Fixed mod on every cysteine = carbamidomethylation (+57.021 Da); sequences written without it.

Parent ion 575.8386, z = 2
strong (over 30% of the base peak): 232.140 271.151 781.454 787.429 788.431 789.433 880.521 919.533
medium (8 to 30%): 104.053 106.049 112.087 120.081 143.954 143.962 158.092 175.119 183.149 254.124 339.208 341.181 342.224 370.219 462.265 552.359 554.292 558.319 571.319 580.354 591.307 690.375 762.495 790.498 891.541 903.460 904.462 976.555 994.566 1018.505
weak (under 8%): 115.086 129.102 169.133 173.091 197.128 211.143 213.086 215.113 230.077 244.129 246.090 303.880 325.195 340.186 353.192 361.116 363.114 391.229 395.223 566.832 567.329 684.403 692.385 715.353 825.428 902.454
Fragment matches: 175.119 = y1 +R, 232.140 = y2 +G, 571.319 = y5 +PIE, 684.403 = y6 +L, 781.454 = y7 +P, 391.229 = y7^2, 880.521 = y8 +V, 271.151 = b3 +GGR, 370.219 = b4 +V, 580.354 = b6 +PL, 339.208 = b7^2 +P, 790.498 = b8 +I, 919.533 = b9 +E, 976.555 = b10 +G, 158.092 = y1-17, 215.113 = y2-17, 554.292 = y5-17, 254.124 = b3-17, 353.192 = b4-17, 342.224 = a4, 552.359 = a6, 762.495 = a8, 891.541 = a9, 566.832 = precursor-18^2, 567.329 = precursor-17^2, 169.133 = int(VP-28), 183.149 = int(PL-28), 197.128 = int(VP), 211.143 = int(PL), 340.186 = int(PIE), 112.087 = imm. R-17
Hits:
  GGRVPLPIEGR | 0.99
Molecular formula: C50H87N17O14
Theoretical neutral mass: 1149.6618 Da
Precursor error: +0.7 ppm
Intensity explained: 61%
Backbone bonds with an ion: 8 of 10
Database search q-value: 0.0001
Source protein: Alpha-sarcoglycan (SGCA, Q16586)
Position in protein: 182-192
Probably mixed in: MNDPVESSLR, charge 2, m/z 574.27; its peaks: 246.090 = b2, 361.116 = b3, 462.265 = y4, 591.307 = y5, 690.375 = y6, 787.429 = y7, 902.454 = y8

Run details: The biological source of the sample is Homo sapiens. The sample: material: right atrium biopsy; clinical group: mitral valve regurgitation; fraction: 2. The protease used was trypsin. Instrument = Q Exactive; fragmentation = HCD.